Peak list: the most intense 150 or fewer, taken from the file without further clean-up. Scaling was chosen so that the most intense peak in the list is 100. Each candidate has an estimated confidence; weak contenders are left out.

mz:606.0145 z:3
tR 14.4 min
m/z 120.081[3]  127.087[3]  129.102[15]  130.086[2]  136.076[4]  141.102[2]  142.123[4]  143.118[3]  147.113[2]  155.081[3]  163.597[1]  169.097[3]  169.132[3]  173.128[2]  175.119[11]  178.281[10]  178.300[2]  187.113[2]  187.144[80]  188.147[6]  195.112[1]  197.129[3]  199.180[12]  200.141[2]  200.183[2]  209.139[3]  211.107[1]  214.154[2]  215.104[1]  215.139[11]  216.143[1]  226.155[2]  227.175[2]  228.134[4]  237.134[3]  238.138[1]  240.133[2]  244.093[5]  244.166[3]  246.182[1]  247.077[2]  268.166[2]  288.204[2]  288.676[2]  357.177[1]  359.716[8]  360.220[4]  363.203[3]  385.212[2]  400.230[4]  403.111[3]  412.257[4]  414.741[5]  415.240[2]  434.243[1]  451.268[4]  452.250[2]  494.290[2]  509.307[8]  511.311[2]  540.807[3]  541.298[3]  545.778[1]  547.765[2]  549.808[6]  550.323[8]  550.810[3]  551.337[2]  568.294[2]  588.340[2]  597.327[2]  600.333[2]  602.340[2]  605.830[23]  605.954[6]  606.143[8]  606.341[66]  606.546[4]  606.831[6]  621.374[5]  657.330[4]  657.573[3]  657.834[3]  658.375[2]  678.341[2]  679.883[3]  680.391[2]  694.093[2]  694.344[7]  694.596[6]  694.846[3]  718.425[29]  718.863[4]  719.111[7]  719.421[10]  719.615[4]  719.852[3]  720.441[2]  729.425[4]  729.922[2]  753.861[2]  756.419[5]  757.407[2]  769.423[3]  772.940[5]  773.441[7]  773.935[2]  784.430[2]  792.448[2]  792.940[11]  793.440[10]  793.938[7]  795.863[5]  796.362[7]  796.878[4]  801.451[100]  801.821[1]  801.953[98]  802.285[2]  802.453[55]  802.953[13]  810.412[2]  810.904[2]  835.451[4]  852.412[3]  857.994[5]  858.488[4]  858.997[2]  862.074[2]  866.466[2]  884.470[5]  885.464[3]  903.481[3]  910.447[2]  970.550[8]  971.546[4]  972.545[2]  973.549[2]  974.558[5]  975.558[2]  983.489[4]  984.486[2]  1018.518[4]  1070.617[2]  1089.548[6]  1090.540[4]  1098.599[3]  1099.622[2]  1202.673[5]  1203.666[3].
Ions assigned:
136.076 immonium Y
141.102 internal PA-CO
169.097 internal PA
175.119 y1
187.144 a2
188.147 a2 isotope
197.129 b2-H2O
215.139 b2
216.143 b2 isotope
244.166 a3
268.166 internal PAV
288.204 y2
359.716 y6++
360.220 y6++ isotope
400.230 internal GSVR
434.243 y3-NH3
451.268 y3
540.807 b10-H2O++
541.298 b10-NH3++
549.808 b10++
600.333 precursor-NH3+++
621.374 y5
718.425 y6
729.425 y12++
729.922 y12++ isotope
772.940 y13++
773.441 y13++ isotope
792.448 y14-H2O++
792.940 y14-NH3++
793.440 y14-NH3++ isotope
793.938 y14-NH3++ 2nd isotope
801.451 y14++
801.953 y14++ isotope
802.453 y14++ 2nd isotope
802.953 y14++ 3rd isotope
857.994 y15++
858.488 y15++ isotope
858.997 y15++ 2nd isotope
970.550 b9
971.546 b9 isotope
972.545 b9 2nd isotope
973.549 b9 3rd isotope
1202.673 y10
1203.666 y10 isotope
Sequence: TIGSVRPMKQPAVYIR, probability 0.99
Elemental formula: C81H138N24O21S | Theoretical neutral mass: 1815.0189 Da | Matched intensity: 56% | From protein: Beta/gamma crystallin domain-containing protein 3 (Crybg3, Q80W49) | Residues: 861-876 | Species: Mus musculus | Measured neutral mass: 1815.022 Da | Order taken from the database: V5-R6, P7-K9, A12-V13

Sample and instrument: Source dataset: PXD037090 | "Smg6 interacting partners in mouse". The sample was sourced from Mus musculus. Sample details: material: chromatoid body from testis; genotype: Smg6 germ-cell conditional knockout (Ngn3-Cre); extract: DDX4 immunoprecipitation (chromatoid body isolation). Proteolytic enzyme: trypsin. The spectra come from LTQ Orbitrap Elite, and fragmentation was by HCD.